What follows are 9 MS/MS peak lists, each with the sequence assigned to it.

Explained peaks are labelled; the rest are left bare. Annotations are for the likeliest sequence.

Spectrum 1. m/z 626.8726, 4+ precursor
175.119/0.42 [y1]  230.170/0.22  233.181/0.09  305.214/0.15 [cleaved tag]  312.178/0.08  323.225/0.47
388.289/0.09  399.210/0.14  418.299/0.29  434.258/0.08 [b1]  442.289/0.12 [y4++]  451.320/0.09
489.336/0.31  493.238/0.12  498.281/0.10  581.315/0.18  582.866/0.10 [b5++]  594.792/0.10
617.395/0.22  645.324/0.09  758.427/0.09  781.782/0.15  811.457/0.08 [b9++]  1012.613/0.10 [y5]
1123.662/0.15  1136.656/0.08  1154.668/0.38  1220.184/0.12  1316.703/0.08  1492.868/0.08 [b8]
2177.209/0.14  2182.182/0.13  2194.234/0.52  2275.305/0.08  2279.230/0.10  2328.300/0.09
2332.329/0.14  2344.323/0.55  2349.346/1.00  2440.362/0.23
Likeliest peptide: [TMTpro]-ENLK[TMTpro]AAQEEYIK[TMTpro]R (high)
Mods: a TMTpro tag on the N-terminus, a TMTpro tag on K4 and a TMTpro tag on K12 | Intensity explained: 15% | Neutral mass: 2503.461 Da | Residues whose order the peaks leave open: N2-A5, A6-E8, Y10-K12

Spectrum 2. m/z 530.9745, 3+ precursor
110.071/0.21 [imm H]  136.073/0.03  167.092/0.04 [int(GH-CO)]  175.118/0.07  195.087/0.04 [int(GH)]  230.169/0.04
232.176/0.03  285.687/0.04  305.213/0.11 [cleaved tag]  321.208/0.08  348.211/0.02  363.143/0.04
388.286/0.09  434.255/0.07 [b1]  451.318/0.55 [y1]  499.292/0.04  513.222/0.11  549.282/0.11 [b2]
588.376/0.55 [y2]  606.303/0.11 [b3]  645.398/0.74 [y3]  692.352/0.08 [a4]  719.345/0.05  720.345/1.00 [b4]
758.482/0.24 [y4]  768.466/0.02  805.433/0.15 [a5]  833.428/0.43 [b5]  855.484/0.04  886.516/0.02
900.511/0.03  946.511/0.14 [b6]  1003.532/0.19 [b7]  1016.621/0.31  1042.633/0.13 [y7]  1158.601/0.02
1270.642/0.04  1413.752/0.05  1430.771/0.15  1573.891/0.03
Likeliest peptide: [TMTpro]-EDGNILGHK[TMTpro] (very high)
Mods: a TMTpro tag on the N-terminus and a TMTpro tag on K9 | Intensity explained: 78% | Neutral mass: 1589.902 Da | Residues whose order the peaks leave open: none

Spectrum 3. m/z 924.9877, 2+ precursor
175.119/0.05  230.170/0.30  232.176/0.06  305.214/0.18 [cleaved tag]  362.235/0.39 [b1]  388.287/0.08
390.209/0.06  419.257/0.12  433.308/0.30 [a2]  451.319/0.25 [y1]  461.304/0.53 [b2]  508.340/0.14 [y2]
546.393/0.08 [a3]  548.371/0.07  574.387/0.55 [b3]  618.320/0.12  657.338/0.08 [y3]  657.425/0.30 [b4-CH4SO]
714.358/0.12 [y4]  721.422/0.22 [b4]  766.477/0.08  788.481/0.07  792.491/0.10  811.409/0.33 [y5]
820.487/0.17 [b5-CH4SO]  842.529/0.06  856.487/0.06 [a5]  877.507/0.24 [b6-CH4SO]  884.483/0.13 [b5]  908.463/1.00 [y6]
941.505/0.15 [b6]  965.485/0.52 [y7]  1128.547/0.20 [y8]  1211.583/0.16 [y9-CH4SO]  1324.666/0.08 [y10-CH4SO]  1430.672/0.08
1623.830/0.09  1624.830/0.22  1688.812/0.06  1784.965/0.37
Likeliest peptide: [+304.2071]-GVLM[+15.9949]YGPPGC[+45.9877]GK[+304.2071] (high)
Neutral mass: 1847.961 Da

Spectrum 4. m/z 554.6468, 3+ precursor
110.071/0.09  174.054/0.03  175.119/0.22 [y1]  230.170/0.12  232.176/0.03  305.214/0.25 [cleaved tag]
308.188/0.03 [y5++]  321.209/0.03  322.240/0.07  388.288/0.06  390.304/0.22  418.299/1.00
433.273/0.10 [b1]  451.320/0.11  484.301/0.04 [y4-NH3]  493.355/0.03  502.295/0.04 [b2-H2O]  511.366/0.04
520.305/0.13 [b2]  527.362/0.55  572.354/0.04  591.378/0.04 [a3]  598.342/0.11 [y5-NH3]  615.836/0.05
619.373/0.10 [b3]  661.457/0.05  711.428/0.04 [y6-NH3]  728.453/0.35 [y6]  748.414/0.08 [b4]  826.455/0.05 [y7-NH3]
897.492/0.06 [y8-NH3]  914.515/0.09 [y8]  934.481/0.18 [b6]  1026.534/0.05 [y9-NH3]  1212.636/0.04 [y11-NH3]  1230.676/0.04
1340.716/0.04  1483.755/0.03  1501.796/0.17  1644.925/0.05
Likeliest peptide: [TMTpro]-QSVEADINGLRR (very high)
Mods: a TMTpro tag on the N-terminus | Intensity explained: 41% | Neutral mass: 1660.919 Da | Residues whose order the peaks leave open: A5-D6, N8-R11

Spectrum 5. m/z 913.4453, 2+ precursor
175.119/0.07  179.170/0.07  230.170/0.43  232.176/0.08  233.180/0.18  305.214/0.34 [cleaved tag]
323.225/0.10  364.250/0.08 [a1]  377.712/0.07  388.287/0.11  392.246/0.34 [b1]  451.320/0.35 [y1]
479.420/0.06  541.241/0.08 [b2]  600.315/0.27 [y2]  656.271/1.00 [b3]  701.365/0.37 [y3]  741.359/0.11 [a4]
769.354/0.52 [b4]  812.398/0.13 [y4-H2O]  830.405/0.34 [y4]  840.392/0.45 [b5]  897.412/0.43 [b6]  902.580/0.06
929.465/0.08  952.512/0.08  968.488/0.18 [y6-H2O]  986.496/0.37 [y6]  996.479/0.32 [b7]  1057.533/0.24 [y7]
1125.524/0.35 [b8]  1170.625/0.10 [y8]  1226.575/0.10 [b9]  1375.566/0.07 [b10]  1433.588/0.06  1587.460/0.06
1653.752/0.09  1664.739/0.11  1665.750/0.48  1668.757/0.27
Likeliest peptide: [+304.2071]-SC[+45.9877]DLAGVETC[+45.9877]K[+304.2071] (high)
Neutral mass: 1824.876 Da

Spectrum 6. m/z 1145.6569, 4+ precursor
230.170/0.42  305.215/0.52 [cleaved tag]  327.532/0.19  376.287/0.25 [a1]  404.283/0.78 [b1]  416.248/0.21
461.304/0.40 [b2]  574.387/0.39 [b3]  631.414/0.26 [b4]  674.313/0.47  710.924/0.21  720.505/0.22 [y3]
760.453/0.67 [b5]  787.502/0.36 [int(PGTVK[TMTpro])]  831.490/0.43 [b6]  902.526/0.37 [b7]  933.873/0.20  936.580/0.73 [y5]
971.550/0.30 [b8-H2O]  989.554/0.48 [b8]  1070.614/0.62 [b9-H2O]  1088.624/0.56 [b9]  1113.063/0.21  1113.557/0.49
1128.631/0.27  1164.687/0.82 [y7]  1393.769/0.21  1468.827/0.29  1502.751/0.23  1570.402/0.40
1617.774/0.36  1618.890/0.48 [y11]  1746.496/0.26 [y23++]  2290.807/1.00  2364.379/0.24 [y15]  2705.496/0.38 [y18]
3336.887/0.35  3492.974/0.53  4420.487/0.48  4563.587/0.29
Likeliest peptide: [TMTpro]-VGLGEAASVPGTVK[TMTpro]PEDK[TMTpro]LEAPELDLDSELRK[TMTpro] (high)
Mods: a TMTpro tag on the N-terminus, a TMTpro tag on K14, a TMTpro tag on K18 and a TMTpro tag on K32 | Intensity explained: 58% | Neutral mass: 4578.598 Da | Residues whose order the peaks leave open: P10-K14, P15-D17, K18-A21, P22-D25, L26-D27, S28-E29, L30-K32

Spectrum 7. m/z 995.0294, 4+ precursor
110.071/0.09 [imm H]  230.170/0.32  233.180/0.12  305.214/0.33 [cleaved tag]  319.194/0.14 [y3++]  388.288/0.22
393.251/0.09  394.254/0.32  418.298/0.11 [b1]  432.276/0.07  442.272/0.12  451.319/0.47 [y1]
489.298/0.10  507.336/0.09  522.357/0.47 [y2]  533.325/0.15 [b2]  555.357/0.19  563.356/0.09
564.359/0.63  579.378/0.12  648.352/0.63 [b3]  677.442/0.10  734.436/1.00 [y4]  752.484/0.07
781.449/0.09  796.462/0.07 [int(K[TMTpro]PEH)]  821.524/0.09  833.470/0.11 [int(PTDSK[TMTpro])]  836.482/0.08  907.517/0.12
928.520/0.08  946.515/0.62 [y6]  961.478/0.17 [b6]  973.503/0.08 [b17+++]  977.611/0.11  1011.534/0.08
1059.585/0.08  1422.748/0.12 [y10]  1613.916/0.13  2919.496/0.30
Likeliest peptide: [TMTpro]-IDDPTDSK[TMTpro]PEDWDK[TMTpro]PEHIPDPDAK[TMTpro] (high)
Mods: a TMTpro tag on the N-terminus, a TMTpro tag on K8, a TMTpro tag on K14 and a TMTpro tag on K24 | Intensity explained: 54% | Neutral mass: 3976.088 Da | Residues whose order the peaks leave open: P4-D6, S7-K14, P15-H17, P19-D20

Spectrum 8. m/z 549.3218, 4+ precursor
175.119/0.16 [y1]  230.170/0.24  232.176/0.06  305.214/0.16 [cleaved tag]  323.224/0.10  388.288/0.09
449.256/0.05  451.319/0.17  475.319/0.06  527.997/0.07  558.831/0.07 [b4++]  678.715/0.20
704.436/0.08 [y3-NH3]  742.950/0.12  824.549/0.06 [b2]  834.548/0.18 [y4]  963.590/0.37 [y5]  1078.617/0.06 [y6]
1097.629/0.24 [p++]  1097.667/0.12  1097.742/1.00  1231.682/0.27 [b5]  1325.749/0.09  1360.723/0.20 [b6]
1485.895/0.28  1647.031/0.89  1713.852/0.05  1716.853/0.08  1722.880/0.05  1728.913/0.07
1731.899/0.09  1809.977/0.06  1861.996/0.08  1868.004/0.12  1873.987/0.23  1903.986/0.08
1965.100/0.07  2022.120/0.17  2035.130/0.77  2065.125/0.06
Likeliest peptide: [TMTpro]-SK[TMTpro]YEDEINK[TMTpro]R (very high)
Mods: a TMTpro tag on the N-terminus, a TMTpro tag on K2 and a TMTpro tag on K9 | Intensity explained: 25% | Neutral mass: 2193.258 Da | Residues whose order the peaks leave open: S1-K2, Y3-E4, I7-K9

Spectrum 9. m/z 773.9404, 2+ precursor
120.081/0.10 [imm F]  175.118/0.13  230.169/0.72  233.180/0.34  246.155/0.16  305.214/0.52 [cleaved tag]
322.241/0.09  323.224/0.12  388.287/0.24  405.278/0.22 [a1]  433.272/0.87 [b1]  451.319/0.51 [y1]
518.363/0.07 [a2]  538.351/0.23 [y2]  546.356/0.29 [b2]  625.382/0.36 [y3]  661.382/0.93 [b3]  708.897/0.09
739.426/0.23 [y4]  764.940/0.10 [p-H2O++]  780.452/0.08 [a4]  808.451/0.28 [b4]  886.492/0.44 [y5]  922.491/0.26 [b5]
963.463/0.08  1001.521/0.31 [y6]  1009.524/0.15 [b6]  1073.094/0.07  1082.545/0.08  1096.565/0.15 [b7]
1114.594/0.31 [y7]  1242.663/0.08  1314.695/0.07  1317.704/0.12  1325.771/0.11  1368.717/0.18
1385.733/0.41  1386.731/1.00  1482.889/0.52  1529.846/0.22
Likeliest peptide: [TMTpro]-QLDFNSSK[TMTpro] (very high)
Mods: a TMTpro tag on the N-terminus and a TMTpro tag on K8 | Intensity explained: 57% | Neutral mass: 1545.866 Da | Residues whose order the peaks leave open: none

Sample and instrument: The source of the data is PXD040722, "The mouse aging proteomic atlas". The specimen is from Mus musculus. The protease here was trypsin. MS used: Orbitrap Fusion Lumos.